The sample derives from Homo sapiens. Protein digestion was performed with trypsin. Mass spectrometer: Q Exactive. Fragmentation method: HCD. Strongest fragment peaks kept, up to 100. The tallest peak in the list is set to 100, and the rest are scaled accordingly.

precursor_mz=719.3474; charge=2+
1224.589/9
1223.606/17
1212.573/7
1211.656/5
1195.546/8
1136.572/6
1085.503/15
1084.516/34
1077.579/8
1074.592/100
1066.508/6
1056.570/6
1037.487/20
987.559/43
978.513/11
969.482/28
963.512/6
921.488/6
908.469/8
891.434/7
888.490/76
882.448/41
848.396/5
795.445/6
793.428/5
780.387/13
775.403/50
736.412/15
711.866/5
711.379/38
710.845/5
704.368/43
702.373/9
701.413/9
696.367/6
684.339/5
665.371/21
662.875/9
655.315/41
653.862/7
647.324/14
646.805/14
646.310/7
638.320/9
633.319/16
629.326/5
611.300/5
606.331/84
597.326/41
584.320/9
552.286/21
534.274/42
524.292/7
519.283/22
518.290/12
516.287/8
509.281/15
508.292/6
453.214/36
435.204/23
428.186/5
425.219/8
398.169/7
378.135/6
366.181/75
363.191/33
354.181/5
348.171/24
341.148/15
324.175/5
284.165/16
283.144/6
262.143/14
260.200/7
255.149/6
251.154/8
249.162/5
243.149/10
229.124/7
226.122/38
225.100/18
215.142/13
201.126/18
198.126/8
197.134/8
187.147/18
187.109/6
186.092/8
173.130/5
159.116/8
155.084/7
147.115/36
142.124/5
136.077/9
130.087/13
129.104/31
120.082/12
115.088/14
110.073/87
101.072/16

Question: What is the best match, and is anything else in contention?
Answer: {"AGPQDSPFEGGTFK": "99%"}

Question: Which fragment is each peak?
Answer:
655.315,y12 2+
882.448,y8
226.122,b3
147.115,y1
1084.516,y10
129.104,y1-H2O
969.482,y9
101.072,a2
509.281,y5
646.805,y12-NH3 2+
130.087,y1-NH3
120.082,immonium F
638.320,y6
1195.546,y11-NH3
198.126,a3
646.310,y12-H2O 2+
1212.573,y11
1066.508,y10-H2O
354.181,b4

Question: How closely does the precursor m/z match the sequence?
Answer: Error +16.0 ppm vs. calculated m/z 719.3359.

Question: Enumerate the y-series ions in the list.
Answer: y1, y5, y6, y8, y9, y10, y11 and y12.